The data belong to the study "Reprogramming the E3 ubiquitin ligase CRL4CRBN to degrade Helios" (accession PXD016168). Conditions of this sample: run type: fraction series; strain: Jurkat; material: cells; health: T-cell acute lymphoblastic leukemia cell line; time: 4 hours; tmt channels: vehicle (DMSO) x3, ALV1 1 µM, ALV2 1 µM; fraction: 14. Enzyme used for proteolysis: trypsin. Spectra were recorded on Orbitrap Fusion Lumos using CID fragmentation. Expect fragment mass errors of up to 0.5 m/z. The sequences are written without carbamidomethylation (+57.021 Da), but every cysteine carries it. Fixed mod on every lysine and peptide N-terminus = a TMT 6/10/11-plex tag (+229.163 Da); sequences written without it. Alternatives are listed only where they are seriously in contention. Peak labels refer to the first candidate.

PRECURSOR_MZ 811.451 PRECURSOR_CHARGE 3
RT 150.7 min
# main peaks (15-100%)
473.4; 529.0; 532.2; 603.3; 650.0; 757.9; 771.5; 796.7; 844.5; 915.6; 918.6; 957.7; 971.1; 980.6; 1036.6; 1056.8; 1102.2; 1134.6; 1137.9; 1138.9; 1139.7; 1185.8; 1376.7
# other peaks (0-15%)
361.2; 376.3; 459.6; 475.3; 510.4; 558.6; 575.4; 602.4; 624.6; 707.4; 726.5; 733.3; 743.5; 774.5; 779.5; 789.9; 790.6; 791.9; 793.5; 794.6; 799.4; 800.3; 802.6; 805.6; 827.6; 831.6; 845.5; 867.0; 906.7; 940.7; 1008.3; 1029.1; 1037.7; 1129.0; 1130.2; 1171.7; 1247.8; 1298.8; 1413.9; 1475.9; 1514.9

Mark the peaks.
b1: 361.2
y1: 376.3
y2: 473.4
b3: 475.3
b8++: 510.4
y7++: 529.0
a4: 575.4
b4: 603.3
b10++: 624.6
y9++: 650.0
y10++: 707.4
y4-NH3: 726.5
y4: 743.5
y11++: 757.9
b6: 771.5
prec-H2O+++: 805.6
y5-NH3: 827.6
y12++: 831.6
y5: 844.5
y13++: 867.0
y14-H2O++: 906.7
y14++: 915.6
b7: 918.6
y6-NH3: 940.7
y6: 957.7
b16++: 980.6
y16++: 1008.3
b17++: 1029.1
y17++: 1036.6
y7: 1056.8
b9: 1134.6
y8: 1185.8
b10: 1247.8
y9: 1298.8
b11: 1376.7
y10: 1413.9
b12: 1475.9
y11: 1514.9

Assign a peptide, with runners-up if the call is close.
MGGQPAFTDLEVITNRPK [confident, 99%]

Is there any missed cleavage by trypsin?
No missed sites.

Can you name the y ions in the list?
y1, y2, y4, y5, y6, y7, y8, y9, y10, y11, y12, y13, y14, y16 and y17.

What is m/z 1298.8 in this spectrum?
The peak at m/z 1298.8 belongs to y9, i.e. the last 9 residues (LEVITNRPK), charge 1+.

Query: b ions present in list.
b1, b3, b4, b6, b7, b8, b9, b10, b11, b12, b16 and b17.